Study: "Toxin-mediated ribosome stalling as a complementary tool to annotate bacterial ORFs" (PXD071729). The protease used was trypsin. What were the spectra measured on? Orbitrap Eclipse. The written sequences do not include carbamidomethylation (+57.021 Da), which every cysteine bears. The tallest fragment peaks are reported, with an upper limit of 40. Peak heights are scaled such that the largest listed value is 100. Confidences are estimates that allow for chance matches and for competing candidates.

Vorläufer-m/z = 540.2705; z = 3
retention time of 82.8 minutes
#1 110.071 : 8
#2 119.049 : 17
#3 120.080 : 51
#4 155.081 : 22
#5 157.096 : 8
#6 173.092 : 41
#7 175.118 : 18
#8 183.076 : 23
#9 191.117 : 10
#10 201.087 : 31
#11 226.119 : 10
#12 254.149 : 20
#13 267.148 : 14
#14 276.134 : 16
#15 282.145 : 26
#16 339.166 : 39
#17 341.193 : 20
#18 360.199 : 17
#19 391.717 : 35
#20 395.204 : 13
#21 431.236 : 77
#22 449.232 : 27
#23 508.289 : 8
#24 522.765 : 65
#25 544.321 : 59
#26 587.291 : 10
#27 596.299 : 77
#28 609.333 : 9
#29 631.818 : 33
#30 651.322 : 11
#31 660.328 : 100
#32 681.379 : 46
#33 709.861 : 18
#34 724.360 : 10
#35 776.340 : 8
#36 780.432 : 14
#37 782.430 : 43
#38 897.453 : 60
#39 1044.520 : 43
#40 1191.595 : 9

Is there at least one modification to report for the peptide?
Negative.

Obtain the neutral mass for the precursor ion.
Mass (neutral) 1617.790 Da, computed as (m/z − 1.00728) × 3.

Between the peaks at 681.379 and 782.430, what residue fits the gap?
gap=101.051; residue=threonine (T); residue mass=101.048

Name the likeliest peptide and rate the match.
EAVGAFFDTHIAANR (0.99)

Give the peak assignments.
175.12: y1; 360.20: y3; 431.24: y4; 544.32: y5; 681.38: y6; 341.19: y6++; 782.43: y7; 391.72: y7++; 897.45: y8; 449.23: y8++; 1044.52: y9; 522.77: y9++; 1191.60: y10; 596.30: y10++; 631.82: y11++; 660.33: y12++; 709.86: y13++; 201.09: b2; 587.29: y10-H2O++; 651.32: y12-H2O++; 183.08: b2-H2O; 282.15: b3-H2O; 339.17: b4-H2O; 173.09: a2; 157.10: internal VG; 276.13: internal GAF; 110.07: imm(H); 120.08: imm(F)

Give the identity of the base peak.
The m/z 660.328 peak is y12++, meaning the last 12 residues (GAFFDTHIAANR), charge 2+.